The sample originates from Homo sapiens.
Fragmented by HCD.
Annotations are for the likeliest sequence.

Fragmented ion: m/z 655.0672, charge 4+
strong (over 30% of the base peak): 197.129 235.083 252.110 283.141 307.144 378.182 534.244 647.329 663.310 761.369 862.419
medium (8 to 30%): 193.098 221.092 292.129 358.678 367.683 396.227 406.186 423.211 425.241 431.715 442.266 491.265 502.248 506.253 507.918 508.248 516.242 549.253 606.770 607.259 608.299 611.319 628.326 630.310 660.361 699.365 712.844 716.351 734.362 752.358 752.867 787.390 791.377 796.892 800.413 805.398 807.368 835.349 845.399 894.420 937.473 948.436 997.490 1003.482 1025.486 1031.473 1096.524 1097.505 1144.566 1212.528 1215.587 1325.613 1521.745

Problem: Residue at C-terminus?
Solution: The residue is lysine (K).

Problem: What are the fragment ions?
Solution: y2 +C[+57.0215]K 307.144 | y3 +A 378.182 | y4 +I 491.265 | y5 +H 628.326 | y6 +A 699.365 | y7 +T 800.413 | y8 +H 937.473 | y9 +C[+57.0215] 1097.505 | y9^2 549.253 | y10 +D 1212.528 | y10^2 606.770 | y11 +L 1325.613 | y11^2 663.310 | y12^2 +V 712.844 | y13 +P 1521.745 | y13^2 761.369 | y13^3 507.918 | y14^2 +A 796.892 | b2 +NH 252.110 | b4 +PG 406.186 | b5 +Q 534.244 | b6 +I 647.329 | b7 +S 734.362 | b7^2 367.683 | b8 +A 805.398 | b9 +G 862.419 | b9^2 431.715 | b10 +Y 1025.486 | b11 +A 1096.524 | y13-NH3^2 752.867 | b2-NH3 235.083 | b6-NH3 630.310 | b7-H2O 716.351 | b7-H2O^2 358.678 | b8-H2O 787.390 | b9-NH3 845.399 | b15-NH3^2 752.358 | a5 506.253 | a10 997.490 | internal-GY-CO 193.098 | internal-PV 197.129 | internal-GY 221.092 | internal-PGQ 283.141 | internal-AGY 292.129 | internal-PGQI 396.227 | internal-PVLD 425.241 | y13^3 13C 508.248

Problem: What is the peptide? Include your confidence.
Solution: NHPGQISAGYAPVLDC[+57.0215]HTAHIAC[+57.0215]K
Chance of being right: 99%
Alternative assignments: n/a

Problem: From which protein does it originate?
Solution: Elongation factor 1-alpha 1 (EEF1A1, P68104), residues 348 to 371.

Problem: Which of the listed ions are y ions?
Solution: y2, y3, y4, y5, y6, y7, y8, y9, y10, y11, y12, y13 and y14.